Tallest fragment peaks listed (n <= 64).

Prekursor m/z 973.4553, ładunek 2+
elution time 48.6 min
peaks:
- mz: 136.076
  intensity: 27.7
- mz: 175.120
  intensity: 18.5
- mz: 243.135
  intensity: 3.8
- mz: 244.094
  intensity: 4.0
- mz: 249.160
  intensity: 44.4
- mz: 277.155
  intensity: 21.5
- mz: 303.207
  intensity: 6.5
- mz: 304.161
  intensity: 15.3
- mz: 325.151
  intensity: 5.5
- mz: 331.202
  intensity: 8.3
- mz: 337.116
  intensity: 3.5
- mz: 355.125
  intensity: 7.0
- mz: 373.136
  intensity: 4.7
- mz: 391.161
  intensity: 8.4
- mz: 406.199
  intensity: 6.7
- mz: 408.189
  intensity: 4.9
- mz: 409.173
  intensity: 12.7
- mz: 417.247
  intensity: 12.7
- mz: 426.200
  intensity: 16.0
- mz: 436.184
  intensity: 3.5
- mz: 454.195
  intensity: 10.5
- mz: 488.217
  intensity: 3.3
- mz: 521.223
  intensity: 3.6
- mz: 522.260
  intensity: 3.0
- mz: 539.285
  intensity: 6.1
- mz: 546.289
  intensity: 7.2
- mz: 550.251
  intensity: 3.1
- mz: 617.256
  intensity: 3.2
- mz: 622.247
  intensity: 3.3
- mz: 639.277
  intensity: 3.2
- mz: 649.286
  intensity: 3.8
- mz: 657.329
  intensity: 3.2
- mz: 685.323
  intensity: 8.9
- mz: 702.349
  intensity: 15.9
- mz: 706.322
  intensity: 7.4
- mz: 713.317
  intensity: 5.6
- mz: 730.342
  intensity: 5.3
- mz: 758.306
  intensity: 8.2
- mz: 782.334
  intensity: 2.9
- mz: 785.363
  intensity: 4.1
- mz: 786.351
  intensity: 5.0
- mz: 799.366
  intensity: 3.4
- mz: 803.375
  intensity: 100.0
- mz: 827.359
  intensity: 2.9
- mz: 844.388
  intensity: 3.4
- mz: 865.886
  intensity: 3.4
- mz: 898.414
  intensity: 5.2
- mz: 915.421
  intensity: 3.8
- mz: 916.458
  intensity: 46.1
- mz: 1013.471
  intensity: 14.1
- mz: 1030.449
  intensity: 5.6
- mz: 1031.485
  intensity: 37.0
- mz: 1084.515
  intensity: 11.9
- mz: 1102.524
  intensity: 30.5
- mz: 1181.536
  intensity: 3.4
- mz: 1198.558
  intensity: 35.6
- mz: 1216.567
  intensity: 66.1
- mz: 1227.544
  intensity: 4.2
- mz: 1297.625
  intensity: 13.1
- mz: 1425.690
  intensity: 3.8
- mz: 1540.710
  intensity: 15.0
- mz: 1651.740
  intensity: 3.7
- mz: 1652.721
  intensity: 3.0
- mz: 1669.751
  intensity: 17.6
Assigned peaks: -
Match: no confident match
Observed mass: 1944.896 Da

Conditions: The sample was taken from Homo sapiens. The protein sample was treated with trypsin for digestion. Instrument: Q Exactive, HCD.